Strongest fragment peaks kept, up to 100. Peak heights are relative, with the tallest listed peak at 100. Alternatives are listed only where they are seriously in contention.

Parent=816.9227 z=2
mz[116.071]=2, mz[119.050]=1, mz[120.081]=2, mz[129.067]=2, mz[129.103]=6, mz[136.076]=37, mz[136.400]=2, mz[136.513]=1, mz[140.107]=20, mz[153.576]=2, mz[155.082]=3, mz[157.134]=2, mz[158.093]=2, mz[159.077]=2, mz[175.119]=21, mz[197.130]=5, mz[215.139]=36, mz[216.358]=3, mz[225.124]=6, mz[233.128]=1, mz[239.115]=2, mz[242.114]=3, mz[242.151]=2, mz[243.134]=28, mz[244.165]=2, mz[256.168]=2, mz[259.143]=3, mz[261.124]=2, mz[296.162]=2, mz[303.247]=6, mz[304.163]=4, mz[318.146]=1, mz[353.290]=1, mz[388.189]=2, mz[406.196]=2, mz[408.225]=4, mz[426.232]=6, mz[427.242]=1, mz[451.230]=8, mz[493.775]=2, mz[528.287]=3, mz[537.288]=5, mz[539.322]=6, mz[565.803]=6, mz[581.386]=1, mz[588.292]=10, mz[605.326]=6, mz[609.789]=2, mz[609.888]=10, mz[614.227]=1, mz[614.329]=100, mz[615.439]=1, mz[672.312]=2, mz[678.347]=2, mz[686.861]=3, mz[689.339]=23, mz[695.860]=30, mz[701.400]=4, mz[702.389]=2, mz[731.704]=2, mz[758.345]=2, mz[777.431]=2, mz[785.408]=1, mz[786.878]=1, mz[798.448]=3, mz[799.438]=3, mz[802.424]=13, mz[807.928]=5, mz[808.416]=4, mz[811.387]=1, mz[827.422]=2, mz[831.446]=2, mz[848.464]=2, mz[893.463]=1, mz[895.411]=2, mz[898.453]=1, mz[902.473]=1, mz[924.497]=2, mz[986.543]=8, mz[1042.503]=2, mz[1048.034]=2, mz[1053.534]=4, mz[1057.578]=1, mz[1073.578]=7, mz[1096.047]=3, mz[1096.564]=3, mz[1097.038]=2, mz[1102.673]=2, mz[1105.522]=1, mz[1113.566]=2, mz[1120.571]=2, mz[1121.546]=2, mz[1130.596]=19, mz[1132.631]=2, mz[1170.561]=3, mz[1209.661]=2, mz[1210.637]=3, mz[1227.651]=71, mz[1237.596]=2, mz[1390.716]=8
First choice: EIYPGSK(prop)ITHFER
Probability: 90%
Other contenders: none found
Modifications: propionylation on K7; Formula: C75H113N19O22; Precursor error: +0.1 ppm; Intensity explained: 75%; Species: Homo sapiens; Neutral mass: 1631.831 Da
Ion assignments: 120.081 imm. F, 136.076 imm. Y, 155.082 PG internal, 158.093 y1-NH3, 175.119 y1, 215.139 a2, 225.124 b2-H2O, 233.128 YP-CO internal, 239.115 TH internal, 242.114 PGS internal, 243.134 b2, 261.124 YP internal, 304.163 y2, 318.146 YPG internal, 388.189 b3-H2O, 406.196 b3, 426.232 PGSK(prop) internal, 451.230 y3, 493.775 y7++, 528.287 y8-H2O++, 537.288 y8++, 539.322 PGSK(prop)I internal, 565.803 y9++, 588.292 y4, 605.326 y10-H2O++, 614.329 y10++, 672.312 y5-NH3, 686.861 y11-H2O++, 689.339 y5, 695.860 y11++, 802.424 y6, 808.416 precursor-NH3++, 986.543 y7, 1073.578 y8, 1113.566 y9-NH3, 1130.596 y9, 1210.637 y10-NH3, 1227.651 y10, 1390.716 y11

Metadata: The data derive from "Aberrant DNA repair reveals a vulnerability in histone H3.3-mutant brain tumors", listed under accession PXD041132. The sample material stems from Homo sapiens. Recorded for this sample: strain: U2OS; material: cells (histone gel bands from total extract). Enzyme used for proteolysis: trypsin. Peptides were fragmented with HCD and the spectra were recorded on Q Exactive HF.